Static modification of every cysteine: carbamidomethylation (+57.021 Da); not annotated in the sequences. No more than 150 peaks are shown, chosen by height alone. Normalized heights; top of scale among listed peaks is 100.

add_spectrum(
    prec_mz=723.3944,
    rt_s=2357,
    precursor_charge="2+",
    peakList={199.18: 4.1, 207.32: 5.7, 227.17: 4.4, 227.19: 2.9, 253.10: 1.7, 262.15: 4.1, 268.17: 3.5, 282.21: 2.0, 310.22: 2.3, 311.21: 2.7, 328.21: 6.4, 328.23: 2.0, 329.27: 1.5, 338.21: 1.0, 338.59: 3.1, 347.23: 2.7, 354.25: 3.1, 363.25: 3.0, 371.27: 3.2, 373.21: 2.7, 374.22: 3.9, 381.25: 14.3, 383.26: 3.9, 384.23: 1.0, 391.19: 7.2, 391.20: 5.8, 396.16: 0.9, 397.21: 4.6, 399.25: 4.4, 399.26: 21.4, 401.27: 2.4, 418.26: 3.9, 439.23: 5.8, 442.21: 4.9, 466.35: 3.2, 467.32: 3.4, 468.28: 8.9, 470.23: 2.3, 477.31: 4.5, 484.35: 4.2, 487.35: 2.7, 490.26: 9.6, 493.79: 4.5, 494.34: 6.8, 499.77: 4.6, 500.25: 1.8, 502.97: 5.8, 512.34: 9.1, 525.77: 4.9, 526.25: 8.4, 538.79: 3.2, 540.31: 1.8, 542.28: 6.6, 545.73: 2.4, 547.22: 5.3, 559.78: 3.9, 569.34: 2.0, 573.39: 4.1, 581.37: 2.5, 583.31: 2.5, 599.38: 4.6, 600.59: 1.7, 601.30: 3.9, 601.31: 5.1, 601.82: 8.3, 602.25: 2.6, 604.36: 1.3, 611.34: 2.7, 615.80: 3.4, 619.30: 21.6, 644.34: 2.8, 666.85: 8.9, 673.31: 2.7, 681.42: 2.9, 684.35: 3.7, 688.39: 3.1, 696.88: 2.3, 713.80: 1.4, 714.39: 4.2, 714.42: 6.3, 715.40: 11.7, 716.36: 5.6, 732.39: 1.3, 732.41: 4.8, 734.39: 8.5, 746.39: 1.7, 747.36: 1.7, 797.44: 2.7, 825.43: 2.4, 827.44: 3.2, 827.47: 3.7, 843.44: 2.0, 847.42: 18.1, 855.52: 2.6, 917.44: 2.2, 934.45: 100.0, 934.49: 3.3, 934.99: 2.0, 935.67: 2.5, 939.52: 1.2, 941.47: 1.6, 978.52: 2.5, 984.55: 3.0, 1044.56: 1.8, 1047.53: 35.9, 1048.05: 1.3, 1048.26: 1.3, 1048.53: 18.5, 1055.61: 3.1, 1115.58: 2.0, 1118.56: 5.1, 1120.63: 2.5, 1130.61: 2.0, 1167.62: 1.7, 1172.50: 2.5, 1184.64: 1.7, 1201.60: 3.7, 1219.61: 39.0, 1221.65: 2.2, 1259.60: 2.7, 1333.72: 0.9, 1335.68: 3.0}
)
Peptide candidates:
1. LLTAISDIEVESR, confident, 99%
Modifications: none
Elemental formula: C62H108N16O23
Calculated monoisotopic mass: 1444.7773 Da
Explained intensity: 56%
Protein: Valine--tRNA ligase (valS, Q57DG5)
Protein positions: 182-194
Protein's organism: Brucella abortus
Stretches of unproven order: S12-R13
What each peak is:
934.45 y8
1219.61 y11
1047.53 y9
619.30 y5
399.26 b4
1048.53 y9 M+1
847.42 y7
381.25 b4-H2O
490.26 y4
512.34 b5
666.85 y12^2
391.19 y3
494.34 b5-H2O
601.31 y11-H2O^2
1118.56 y10
599.38 b6
227.17 b2
484.35 a5
714.39 b7
199.18 a2
262.15 y2
559.78 y10^2
601.30 y5-H2O
827.47 b8
1201.60 y11-H2O
371.27 a4
1055.61 b10
373.21 int(TAIS)
581.37 b6-H2O
310.22 b3-H2O
917.44 y8-NH3
328.23 b3
1184.64 b11
732.39 y6

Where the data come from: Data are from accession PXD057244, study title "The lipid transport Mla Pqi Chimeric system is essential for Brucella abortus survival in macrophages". Sample: Brucella abortus. Experimental condition: material: cell lysate; extract: Strep-tag affinity pull-down of MpcA (MagStrep XT beads). Enzyme used for proteolysis: trypsin. Source instrument: timsTOF Pro.